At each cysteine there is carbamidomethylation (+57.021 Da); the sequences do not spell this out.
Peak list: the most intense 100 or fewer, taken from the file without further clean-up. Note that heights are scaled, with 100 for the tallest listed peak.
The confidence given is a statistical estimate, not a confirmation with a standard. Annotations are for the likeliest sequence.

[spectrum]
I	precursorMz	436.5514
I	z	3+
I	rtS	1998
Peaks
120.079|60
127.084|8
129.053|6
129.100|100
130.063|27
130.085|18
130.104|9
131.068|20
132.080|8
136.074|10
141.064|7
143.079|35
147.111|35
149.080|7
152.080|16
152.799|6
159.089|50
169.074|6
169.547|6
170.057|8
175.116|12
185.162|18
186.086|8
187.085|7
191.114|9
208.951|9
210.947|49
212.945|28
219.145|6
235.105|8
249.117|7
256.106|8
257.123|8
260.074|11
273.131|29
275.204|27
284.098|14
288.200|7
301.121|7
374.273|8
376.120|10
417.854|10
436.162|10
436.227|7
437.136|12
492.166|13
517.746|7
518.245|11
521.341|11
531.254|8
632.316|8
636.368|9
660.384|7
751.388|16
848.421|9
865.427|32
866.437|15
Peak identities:
120.08: Imm-F
129.10: y1-H2O
130.09: y1-NH3
130.10: y1-H2O+i
143.08: b2
147.11: y1
159.09: Imm-W
257.12: b3
275.20: y2
374.27: y3
492.17: NDDF internal
517.75: y8-NH3^2
521.34: y4
636.37: y5
751.39: y6
848.42: y7-NH3
865.43: y7
866.44: y7+i
Candidate sequences: {"AANWNDDFVKK": "near certain, 99%"}
Modifications: none
Error: +1.4 ppm
Share of listed intensity explained: 50%
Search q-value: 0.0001

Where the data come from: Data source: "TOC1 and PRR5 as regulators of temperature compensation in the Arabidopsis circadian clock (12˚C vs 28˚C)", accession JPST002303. Material from Arabidopsis thaliana was analysed. The digesting enzyme was trypsin. Mass spectrometer: Orbitrap Exploris 480. Fragmentation method: HCD.